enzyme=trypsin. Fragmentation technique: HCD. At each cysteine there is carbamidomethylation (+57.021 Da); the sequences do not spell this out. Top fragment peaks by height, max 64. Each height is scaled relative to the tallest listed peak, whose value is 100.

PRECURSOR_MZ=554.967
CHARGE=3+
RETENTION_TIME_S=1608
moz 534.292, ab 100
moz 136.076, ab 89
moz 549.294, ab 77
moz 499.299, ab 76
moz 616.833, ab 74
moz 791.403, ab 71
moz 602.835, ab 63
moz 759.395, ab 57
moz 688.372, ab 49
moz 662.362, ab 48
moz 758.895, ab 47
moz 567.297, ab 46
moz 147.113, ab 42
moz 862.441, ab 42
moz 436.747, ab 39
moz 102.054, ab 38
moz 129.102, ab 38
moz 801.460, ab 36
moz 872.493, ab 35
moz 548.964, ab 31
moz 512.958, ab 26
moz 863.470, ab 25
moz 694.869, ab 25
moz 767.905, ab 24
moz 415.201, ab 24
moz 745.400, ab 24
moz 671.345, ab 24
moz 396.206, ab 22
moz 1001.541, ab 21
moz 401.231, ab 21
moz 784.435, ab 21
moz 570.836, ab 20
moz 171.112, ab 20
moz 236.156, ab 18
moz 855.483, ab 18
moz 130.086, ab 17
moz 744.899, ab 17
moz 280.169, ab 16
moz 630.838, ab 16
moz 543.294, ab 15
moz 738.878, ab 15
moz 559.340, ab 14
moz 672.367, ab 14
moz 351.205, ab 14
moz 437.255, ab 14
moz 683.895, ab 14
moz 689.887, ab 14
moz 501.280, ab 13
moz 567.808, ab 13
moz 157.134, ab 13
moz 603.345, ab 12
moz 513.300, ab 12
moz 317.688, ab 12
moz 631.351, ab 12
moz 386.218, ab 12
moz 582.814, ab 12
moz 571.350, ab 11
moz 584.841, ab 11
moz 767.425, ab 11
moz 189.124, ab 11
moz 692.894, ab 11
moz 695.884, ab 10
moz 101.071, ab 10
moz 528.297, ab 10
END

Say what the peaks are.
101.071 is a1, 102.054 is Imm-E, 129.102 is y1-H2O, 130.086 is y1-NH3, 136.076 is Imm-Y, 147.113 is y1, 280.169 is y4^2, 386.218 is b3, 396.206 is b6^2, 401.231 is y6^2, 436.747 is y7^2, 499.299 is b4, 548.964 is precursor-H2O^3, 549.294 is precursor-NH3^3, 630.838 is b10^2, 662.362 is b5, 671.345 is y5-NH3, 688.372 is y5, 694.869 is b11^2, 758.895 is b12^2, 759.395 is b12^2 iso1, 784.435 is y6-NH3, 791.403 is b6, 801.460 is y6, 862.441 is b7, 872.493 is y7, 1001.541 is y8

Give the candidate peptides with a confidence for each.
QRTLYEALERQQK
Probability: 0.99

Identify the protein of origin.
Nesprin-1 (SYNE1, Q8NF91), residues 5955 to 5967.